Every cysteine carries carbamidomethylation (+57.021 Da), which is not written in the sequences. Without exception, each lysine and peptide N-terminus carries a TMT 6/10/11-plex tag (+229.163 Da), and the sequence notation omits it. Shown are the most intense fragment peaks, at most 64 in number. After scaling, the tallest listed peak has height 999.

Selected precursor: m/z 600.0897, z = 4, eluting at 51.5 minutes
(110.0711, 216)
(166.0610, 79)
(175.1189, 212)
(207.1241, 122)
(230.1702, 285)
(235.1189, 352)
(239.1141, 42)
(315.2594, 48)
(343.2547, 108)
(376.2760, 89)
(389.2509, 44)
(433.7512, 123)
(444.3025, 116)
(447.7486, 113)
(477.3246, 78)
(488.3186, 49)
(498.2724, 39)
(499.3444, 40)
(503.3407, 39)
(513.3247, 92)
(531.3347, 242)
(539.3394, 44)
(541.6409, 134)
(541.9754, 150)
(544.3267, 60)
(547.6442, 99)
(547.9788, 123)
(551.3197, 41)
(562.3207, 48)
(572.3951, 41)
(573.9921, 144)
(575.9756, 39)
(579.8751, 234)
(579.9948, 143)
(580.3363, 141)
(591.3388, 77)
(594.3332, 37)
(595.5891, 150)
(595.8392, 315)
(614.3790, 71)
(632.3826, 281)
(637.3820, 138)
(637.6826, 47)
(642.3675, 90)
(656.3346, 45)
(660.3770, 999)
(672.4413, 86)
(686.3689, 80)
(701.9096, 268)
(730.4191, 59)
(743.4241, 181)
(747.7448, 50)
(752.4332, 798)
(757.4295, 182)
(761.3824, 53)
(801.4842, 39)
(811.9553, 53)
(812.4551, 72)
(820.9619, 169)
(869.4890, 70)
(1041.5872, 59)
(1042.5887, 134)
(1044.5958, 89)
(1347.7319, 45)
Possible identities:
* LTSEPHTEDKEALVTIR	99%
PTMs: only the fixed ones
Elemental formula: C99[13C]8H179N25[15N]2O34
Monoisotopic mass: 2396.3317 Da
Precursor error: -0.8 ppm
Bond coverage: 14 of 16
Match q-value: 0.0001
Protein's organism: Mus musculus
Precursor neutral mass: 2396.330 Da
Stretches of unproven order: A12-L13, T15-I16
Interpreted peaks:
mz,ion
175.12,y1
389.25,y3
488.32,y4
672.44,y6
801.48,y7
579.88,y8 2+
637.38,y9 2+
701.91,y10 2+
752.43,y11 2+
820.96,y12 2+
547.64,y12 3+
869.49,y13 2+
579.99,y13 3+
343.25,b1
444.30,b2
531.33,b3
660.38,b4
757.43,b5
447.75,b6 2+
498.27,b7 2+
575.98,b11 3+
743.42,y11-H2O 2+
811.96,y12-H2O 2+
812.46,y12-NH3 2+
513.32,b3-H2O
642.37,b4-H2O
315.26,a1
503.34,a3
632.38,a4
595.59,parent-H2O 4+
595.84,parent-NH3 4+
207.12,int(PH-CO)
235.12,int(PH)
239.11,int(HT)
110.07,H immonium
230.17,intact tag
547.98,y12 3+ isotope

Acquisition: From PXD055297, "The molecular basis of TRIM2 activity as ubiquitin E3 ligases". Species listed for the study: Homo sapiens and Mus musculus. Conditions of this sample: method: TMT isobaric labelling, high pH reversed-phase fractionation, nanoLC-MS/MS DDA; fraction: fraction 11. Digestion protease: trypsin. How were the ions fragmented? By HCD.